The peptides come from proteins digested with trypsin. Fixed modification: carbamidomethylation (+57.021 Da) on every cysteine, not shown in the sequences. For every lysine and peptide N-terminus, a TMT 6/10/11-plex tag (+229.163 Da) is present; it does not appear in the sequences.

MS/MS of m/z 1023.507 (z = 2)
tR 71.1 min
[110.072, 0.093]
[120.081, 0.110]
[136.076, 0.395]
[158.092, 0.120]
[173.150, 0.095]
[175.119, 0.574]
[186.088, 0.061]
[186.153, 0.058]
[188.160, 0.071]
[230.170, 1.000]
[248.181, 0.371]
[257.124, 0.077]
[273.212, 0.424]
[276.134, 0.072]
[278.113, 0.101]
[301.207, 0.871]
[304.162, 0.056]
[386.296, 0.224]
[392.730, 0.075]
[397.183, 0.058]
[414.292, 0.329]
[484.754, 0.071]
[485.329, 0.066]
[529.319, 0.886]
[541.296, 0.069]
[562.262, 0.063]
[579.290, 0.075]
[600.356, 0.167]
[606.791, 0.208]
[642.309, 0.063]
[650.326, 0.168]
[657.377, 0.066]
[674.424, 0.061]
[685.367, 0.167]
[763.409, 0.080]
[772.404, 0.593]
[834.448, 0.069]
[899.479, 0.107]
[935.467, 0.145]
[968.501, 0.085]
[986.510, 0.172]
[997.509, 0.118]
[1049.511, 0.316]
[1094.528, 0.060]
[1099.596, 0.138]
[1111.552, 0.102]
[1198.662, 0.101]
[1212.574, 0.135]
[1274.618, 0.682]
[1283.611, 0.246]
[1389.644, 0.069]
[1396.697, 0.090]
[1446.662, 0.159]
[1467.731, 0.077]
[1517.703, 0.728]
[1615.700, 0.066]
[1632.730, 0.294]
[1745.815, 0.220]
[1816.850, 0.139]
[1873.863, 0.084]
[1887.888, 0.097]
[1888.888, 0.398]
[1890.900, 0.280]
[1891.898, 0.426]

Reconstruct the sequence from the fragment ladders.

The precursor's neutral mass is 2044.999 Da, given m/z 1023.507 and charge 2+.

y ladder (C-terminus first), start = water + proton (19.018):
y1 175.119: +156.101 = R
y2 304.162: +129.043 = E
y4 579.290: +275.128 = possibly F + Q
y5 650.326: +71.036 = A
y6 763.409: +113.083 = L/I
y7 834.448: +71.039 = A
y8 997.509: +163.061 = Y
y9 1111.552: +114.043 = N
y10 1274.618: +163.066 = Y
y11 1389.644: +115.026 = D
y12 1446.662: +57.018 = G
y13 1517.703: +71.041 = A
y14 1632.730: +115.027 = D
y15 1745.815: +113.085 = L/I
What is left from the last y ion to MH+: 300.19 = A with the terminal +229.16

Series: b; read from: N-terminus; start: a proton (1.007):
b1 301.207: +300.200 = A with the terminal +229.16
b2 414.292: +113.085 = L/I
b3 529.319: +115.027 = D
b4 600.356: +71.037 = A
b5 657.377: +57.021 = G
b6 772.404: +115.027 = D
b7 935.467: +163.063 = Y
b8 1049.511: +114.044 = N
b9 1212.574: +163.063 = Y
b10 1283.611: +71.037 = A
b11 1396.697: +113.086 = L/I
b12 1467.731: +71.034 = A

That gives ALDAGDYNYALA{275.128}ER; these steps do not settle the rest. Each L may be isoleucine.

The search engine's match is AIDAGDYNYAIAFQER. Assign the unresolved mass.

Gap 275.128 -> FQ (275.127)
Its calculated mass is 2045.006 Da, and the precursor gives 2044.999.

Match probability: 99%
Fragment matches:
- y1, 175.119
- y2, 304.162
- y4, 579.290
- y5, 650.326
- y6, 763.409
- y7, 834.448
- y8, 997.509
- y9, 1111.552
- y10, 1274.618
- y11, 1389.644
- y12, 1446.662
- y13, 1517.703
- y14, 1632.730
- y15, 1745.815
- b1, 301.207
- b2, 414.292
- b3, 529.319
- b4, 600.356
- b5, 657.377
- b6, 772.404
- b7, 935.467
- b8, 1049.511
- b9, 1212.574
- b10, 1283.611
- b11, 1396.697
- b12, 1467.731
- y1-NH3, 158.092
- y4-NH3, 562.262
- y9-NH3, 1094.528
- y14-NH3, 1615.700
- a1, 273.212
- a2, 386.296
- int(FQ), 276.134
- int(YN), 278.113
- imm(F), 120.081
- imm(Y), 136.076
- cleaved tag, 230.170